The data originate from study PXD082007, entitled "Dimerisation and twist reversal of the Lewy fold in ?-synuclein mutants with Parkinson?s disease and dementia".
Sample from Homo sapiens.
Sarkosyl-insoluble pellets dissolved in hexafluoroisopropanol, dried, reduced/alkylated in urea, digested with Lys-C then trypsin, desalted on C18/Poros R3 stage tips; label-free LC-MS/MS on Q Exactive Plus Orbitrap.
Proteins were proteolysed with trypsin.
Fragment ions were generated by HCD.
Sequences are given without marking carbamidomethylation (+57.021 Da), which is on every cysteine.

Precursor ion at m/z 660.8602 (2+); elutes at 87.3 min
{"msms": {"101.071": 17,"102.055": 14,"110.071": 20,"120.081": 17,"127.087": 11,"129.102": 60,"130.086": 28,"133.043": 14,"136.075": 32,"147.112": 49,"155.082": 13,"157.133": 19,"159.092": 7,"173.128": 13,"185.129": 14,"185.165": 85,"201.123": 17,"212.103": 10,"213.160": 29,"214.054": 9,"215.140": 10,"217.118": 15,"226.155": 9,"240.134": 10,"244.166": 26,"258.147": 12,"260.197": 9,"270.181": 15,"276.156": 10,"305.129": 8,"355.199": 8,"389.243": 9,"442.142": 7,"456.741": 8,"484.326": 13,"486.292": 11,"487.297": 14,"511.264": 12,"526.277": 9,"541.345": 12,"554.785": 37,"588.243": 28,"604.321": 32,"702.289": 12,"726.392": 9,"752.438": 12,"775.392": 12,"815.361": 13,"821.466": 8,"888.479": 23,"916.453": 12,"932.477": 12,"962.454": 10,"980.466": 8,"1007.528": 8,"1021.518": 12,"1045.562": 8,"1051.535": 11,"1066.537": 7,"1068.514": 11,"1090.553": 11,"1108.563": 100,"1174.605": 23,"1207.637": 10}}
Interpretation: LVGYLDRN(+0.98)LEK
Confidence in the match: 99%
Mods: deamidation on N8
Explained intensity: 56%
Bonds covered: 8 of 10
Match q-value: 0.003
Precursor neutral mass: 1319.706 Da
Identified fragments:
147.112: y1
276.156: y2
389.243: y3
775.392: y6
888.479: y7
1051.535: y8
526.277: y8++
1108.563: y9
554.785: y9++
1207.637: y10
604.321: y10++
213.160: b2
270.181: b3
932.477: b8
1045.562: b9
1174.605: b10
129.102: y1-H2O
130.086: y1-NH3
258.147: y2-H2O
1090.553: y9-H2O
185.165: a2
102.055: imm E
136.075: imm Y